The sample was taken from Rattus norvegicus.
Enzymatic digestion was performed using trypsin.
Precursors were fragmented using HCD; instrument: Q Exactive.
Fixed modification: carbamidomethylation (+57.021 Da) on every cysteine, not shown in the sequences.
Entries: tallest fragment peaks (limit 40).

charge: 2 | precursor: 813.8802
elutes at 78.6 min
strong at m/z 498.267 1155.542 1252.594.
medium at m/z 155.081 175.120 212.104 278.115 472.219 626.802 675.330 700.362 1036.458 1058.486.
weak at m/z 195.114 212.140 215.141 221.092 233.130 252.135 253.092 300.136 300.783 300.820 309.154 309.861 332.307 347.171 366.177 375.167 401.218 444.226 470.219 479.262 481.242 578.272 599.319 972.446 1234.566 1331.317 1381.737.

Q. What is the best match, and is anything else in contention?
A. YGGPPPGWDTTPPER
Conf.: secure

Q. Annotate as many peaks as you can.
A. y1 = 175.120, y3 = 401.218, y4 = 498.267, y5 = 599.319, y6 = 700.362, y9 = 1058.486, y10 = 1155.542, y10²⁺ = 578.272, y11 = 1252.594, y11²⁺ = 626.802, y12²⁺ = 675.330, b2 = 221.092, b3 = 278.115, b4 = 375.167, b5 = 472.219, y4-NH3 = 481.242, a4 = 347.171, a5 = 444.226, internal GP = 155.081, internal PP = 195.114, internal GGP = 212.104, internal GPP = 252.135, internal GGPP = 309.154

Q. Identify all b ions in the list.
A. b2, b3, b4 and b5.